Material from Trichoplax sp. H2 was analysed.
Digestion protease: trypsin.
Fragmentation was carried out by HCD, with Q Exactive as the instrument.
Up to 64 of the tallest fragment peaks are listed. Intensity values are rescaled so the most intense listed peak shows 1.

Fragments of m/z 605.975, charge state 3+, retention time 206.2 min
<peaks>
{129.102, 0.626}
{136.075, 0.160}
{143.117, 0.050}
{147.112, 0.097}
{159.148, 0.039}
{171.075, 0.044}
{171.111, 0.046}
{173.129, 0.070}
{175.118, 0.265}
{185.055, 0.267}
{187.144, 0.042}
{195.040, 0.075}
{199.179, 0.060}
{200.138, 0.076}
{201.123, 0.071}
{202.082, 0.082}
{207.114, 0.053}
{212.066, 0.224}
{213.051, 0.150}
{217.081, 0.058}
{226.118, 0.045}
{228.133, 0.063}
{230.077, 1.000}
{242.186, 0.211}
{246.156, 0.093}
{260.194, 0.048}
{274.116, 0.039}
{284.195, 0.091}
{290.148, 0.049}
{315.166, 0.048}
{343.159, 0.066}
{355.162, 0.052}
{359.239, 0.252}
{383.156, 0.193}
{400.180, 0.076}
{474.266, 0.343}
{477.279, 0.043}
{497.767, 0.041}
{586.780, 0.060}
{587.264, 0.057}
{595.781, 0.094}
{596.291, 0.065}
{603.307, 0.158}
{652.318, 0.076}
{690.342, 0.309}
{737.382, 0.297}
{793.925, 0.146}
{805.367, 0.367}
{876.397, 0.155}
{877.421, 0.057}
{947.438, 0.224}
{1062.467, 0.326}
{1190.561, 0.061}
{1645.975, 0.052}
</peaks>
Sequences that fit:
  DNLGIIKDAADSEDLAR (99%)
PTMs: none
Peaks accounted for: 230.077 [b2], 805.367 [y7], 474.266 [y4], 1062.467 [y10], 690.342 [y6], 737.382 [y14 2+], 175.118 [y1], 359.239 [y3], 947.438 [y9], 212.066 [b2-H2O], 242.186 [int IK], 383.156 [b4-NH3], 603.307 [y5], 876.397 [y8], 213.051 [b2-NH3], 793.925 [y15 2+], 595.781 [y11 2+], 246.156 [y2], 284.195 [int LGI], 202.082 [a2], 652.318 [y12 2+], 200.138 [int NL-CO], 400.180 [b4], 343.159 [b3], 228.133 [int NL], 1190.561 [y11], 586.780 [y11-H2O 2+], 217.081 [int SE], 587.264 [y11-NH3 2+], 143.117 [int LG-CO], 315.166 [a3], 171.111 [int LG], 497.767 [b10-NH3 2+]